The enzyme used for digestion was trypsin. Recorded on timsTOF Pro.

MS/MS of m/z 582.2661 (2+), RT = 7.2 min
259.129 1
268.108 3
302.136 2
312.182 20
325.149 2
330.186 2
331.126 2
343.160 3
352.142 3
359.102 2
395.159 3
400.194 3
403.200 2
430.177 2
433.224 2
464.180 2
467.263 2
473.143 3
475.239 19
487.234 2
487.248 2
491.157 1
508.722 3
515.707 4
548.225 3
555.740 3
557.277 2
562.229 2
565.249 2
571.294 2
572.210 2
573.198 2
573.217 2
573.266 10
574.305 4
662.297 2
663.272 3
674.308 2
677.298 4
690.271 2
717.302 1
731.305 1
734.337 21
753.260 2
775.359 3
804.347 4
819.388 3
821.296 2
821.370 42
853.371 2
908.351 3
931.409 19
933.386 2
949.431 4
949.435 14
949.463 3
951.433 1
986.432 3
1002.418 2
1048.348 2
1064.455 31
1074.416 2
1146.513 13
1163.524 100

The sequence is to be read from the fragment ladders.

Since the precursor at m/z 582.2661 has charge 2+, its neutral mass is 1162.518 Da.

For the y series, read from the C-terminus and start from water plus a proton (19.018):
y 475.239: +456.221 = unidentified residues
y 574.305: +99.066 = V
y 734.337: +160.032 = C(+57.02)
y 821.370: +87.033 = S
y 949.431: +128.061 = Q
y 1064.455: +115.024 = D
Interval from the last y ion to the full peptide (MH+): 99.07 = V

Result: VDQSC(cam)V(456.221 Da), incomplete where a mass is shown.

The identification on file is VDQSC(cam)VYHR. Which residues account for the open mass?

YHR accounts for the 456.221 gap (calc. 456.223).
Peptide mass: 1162.519 Da (calculated).

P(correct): 99%
Peak assignments: 325.15 b3-H2O, 331.13 internal DQS, 343.16 b3, 400.19 internal VYH, 475.24 y3, 491.16 internal DQSC(cam), 557.28 y4-NH3, 572.21 b5-H2O, 573.20 b5-NH3, 574.31 y4, 734.34 y5, 804.35 y6-NH3, 821.37 y6, 931.41 y7-H2O, 949.43 y7, 1064.46 y8, 1163.52 parent